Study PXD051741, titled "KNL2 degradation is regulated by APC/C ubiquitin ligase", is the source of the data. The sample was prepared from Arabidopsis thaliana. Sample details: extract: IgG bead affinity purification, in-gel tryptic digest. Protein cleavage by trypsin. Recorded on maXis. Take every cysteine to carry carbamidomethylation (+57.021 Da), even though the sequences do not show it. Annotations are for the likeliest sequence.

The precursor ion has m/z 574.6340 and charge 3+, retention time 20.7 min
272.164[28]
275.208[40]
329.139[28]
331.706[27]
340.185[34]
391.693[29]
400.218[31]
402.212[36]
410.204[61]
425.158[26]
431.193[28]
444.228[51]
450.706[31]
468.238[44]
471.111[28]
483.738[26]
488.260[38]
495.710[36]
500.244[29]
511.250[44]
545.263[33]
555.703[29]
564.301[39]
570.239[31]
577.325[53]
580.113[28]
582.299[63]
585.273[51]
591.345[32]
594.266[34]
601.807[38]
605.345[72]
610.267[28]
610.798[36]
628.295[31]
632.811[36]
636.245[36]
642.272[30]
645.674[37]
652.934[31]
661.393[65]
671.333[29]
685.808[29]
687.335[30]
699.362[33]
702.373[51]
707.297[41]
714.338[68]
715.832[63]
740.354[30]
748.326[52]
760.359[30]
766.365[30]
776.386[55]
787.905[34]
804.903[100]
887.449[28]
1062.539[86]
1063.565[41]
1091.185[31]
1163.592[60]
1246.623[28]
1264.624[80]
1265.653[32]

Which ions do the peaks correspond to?
275.208 y2, 661.393 y6, 1062.539 y10, 1163.592 y11, 582.299 y11++, 1264.624 y12, 632.811 y12++, 776.386 y15++, 804.903 y16++, 272.164 b3, 887.449 y8-NH3, 444.228 y8-NH3++, 1246.623 y12-H2O, 699.362 b8-H2O

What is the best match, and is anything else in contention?
IGTSVTTGTQDSGELKK
Chance of being right: 0.99
Competing matches: none close

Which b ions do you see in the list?
b3.

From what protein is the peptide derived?
H15 domain-containing protein (C24_LOCUS13037, A0A5S9XER3), residues 365 to 381 (shared; other genes: 3).

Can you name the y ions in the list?
y2, y6, y10, y11, y12, y15 and y16.

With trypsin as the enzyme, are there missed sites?
1 missed: after K16.